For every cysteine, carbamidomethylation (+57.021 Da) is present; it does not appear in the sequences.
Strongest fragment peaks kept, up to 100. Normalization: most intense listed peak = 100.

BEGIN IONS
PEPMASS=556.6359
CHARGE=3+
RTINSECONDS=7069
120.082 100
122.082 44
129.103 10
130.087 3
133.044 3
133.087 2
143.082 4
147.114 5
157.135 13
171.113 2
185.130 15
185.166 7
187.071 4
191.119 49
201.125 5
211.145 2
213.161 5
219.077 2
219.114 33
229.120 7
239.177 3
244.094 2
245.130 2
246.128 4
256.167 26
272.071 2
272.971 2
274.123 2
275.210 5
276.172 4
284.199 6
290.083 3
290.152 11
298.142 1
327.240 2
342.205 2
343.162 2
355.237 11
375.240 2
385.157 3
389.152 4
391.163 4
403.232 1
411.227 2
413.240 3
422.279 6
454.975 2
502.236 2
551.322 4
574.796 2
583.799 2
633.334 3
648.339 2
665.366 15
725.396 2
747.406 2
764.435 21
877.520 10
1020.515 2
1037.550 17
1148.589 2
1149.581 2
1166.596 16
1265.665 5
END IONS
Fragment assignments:
147.114,y1 +K
275.210,y2 +K
422.279,y3 +F
551.322,y4 +E
665.366,y5 +N
764.435,y6 +V
877.520,y7 +I
1037.550,y8 +C
1166.596,y9 +E
583.799,y9++
1265.665,y10 +V
633.334,y10++
725.396,y12++ +AL
219.114,b2 +FA
290.152,b3 +A
403.232,b4 +L
129.103,y1-H2O
130.087,y1-NH3
648.339,y5-NH3
747.406,y6-NH3
1148.589,y9-H2O
574.796,y9-H2O++
191.119,a2
375.240,a4
143.082,int AA
157.135,int AL-CO
185.130,int AL
185.166,int LV-CO
201.125,int VE-CO
213.161,int LV
229.120,int VE
244.094,int NE
246.128,int CI-CO
256.167,int AAL
272.071,int EC-H2O
274.123,int CI
276.172,int FK
284.199,int ALV
290.083,int EC
342.205,int LVE
343.162,int VNE
355.237,int AALV
389.152,int VEC
391.163,int NEF
413.240,int ALVE
502.236,int LVEC
120.082,imm F
133.044,imm C(cam)
Proposed peptides:
* FAALVECIVNEFKK (prob. 0.99)
Modified residues: only the fixed ones; Backbone bonds with an ion: 12 of 13; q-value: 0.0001; Taxon: Ixodes scapularis; Neutral mass: 1666.886 Da; Order not shown by the fragments: F1-A2

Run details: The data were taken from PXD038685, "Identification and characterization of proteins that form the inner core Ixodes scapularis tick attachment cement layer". The study's record names Ixodes scapularis and Oryctolagus cuniculus. Protease: trypsin. Instrument | Q Exactive HF.